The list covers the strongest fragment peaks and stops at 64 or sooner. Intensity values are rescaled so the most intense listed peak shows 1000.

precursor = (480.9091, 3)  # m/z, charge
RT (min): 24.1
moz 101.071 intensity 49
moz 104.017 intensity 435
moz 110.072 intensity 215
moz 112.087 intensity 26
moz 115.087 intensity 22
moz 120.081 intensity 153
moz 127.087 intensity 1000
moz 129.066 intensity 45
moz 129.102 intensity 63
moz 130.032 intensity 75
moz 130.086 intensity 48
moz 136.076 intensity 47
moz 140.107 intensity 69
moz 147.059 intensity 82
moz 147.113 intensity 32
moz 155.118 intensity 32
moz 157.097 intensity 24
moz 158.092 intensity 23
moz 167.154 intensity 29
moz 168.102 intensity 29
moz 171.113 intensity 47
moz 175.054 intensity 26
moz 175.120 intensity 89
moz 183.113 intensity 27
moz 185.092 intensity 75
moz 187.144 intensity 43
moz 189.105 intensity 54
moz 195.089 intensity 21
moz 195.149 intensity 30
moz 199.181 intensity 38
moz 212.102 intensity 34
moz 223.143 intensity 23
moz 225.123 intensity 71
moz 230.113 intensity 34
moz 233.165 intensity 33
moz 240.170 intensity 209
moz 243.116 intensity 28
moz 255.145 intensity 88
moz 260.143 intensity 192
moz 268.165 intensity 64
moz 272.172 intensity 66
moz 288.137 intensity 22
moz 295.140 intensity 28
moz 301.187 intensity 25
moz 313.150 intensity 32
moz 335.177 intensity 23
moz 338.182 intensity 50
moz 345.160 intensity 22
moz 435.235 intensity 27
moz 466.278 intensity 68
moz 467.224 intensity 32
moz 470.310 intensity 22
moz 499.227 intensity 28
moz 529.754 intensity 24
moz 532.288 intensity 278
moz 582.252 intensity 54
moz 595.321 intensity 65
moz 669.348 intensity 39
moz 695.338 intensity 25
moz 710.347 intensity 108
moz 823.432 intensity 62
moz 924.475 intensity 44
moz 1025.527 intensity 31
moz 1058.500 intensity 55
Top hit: C(pam)IGATTLDEYRK
Chance of being right: 0.70
Precursor neutral mass: 1439.705 Da
Annotated peaks: 147.113: y1, 466.278: y3, 595.321: y4, 710.347: y5, 823.432: y6, 924.475: y7, 1025.527: y8, 288.137: b2, 345.160: b3, 129.102: y1-H2O, 130.086: y1-NH3, 147.059: a1, 260.143: a2, 112.087: imm. R-NH3, 136.076: imm. Y

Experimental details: Proteolysis: trypsin. Peptide fragmentation: HCD.